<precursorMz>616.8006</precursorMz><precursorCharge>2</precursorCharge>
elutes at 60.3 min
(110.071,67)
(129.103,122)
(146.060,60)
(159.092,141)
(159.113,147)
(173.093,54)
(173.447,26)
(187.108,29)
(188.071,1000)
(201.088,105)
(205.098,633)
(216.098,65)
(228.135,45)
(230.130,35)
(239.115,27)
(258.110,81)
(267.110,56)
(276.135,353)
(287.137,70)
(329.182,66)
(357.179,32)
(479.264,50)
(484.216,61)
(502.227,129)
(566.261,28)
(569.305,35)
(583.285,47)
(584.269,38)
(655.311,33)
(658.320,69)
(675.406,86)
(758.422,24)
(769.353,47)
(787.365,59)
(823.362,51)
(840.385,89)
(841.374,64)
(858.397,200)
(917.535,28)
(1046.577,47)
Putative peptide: AEGVSQTNAVAW (prob. 99%)
Elemental formula: C53H81N15O19
Monoisotopic mass: 1231.5833 Da
Error: +2.7 ppm
Intensity explained: 52%
Cleavages seen: 7 of 11
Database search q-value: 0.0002
Protein match: G-protein coupled receptor-associated sorting protein 2 (GPRASP2, Q96D09)
Protein positions: 142-153
Species: Homo sapiens
Observed mass: 1231.587 Da
Order not shown by the fragments: A1-E2, S5-N8
Fragment ions: imm W 159.092, int. VS-CO 159.113, a2 173.093, int. VS 187.108, b2 201.088, y1 205.098, int. SQ 216.098, b3 258.110, y2 276.135, int. TNA 287.137, a4 329.182, b4 357.179, b7-H2O 655.311, b8-H2O 769.353, b8 787.365, b9-H2O 840.385, b9-NH3 841.374, b9 858.397

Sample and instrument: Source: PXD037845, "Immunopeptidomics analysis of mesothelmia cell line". Sample species: Homo sapiens. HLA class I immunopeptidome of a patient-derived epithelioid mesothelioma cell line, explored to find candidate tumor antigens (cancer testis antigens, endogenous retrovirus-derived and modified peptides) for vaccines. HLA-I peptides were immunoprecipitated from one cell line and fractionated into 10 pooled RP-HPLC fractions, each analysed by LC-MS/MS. These peptides were analyzed without prior protease digestion. Run on Orbitrap Fusion.